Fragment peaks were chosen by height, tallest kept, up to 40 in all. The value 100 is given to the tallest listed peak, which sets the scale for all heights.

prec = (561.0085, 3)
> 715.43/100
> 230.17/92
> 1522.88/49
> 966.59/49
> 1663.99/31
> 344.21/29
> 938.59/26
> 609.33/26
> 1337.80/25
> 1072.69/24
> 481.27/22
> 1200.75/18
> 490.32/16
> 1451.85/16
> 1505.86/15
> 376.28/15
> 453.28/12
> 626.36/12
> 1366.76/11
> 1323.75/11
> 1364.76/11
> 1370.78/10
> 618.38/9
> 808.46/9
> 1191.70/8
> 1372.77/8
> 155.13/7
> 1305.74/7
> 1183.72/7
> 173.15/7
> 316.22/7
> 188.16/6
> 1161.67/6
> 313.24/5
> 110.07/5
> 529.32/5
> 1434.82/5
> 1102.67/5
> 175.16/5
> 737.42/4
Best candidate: [TMT6plex]-NHQK[TMT6plex]PQNK[TMT6plex]
Reliability: high, 99%
Competing matches: n/a
Mods: a TMT 6/10/11-plex tag on the N-terminus, a TMT 6/10/11-plex tag on K4 and a TMT 6/10/11-plex tag on K8; Calculated mass: 1680.0040 Da; Matched intensity: 68%; Bonds covered: 7 of 7; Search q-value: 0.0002; Precursor neutral mass: 1680.004 Da
Assigned peaks:
110.07,immonium H
230.17,whole tag
316.22,a1
344.21,b1
376.28,y1
453.28,a2
481.27,b2
490.32,y2
609.33,b3
618.38,y3
715.43,y4
938.59,a4
966.59,b4
1072.69,y5
1183.72,y6-NH3
1191.70,b6
1200.75,y6
1305.74,b7
1337.80,y7

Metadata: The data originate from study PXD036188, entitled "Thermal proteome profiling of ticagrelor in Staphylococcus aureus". organism=Staphylococcus aureus. Recorded for this sample: tmt mix: ticagrelor doses and temperatures (2D thermal proteome profiling). The sample was digested using trypsin. Data acquired on Q Exactive.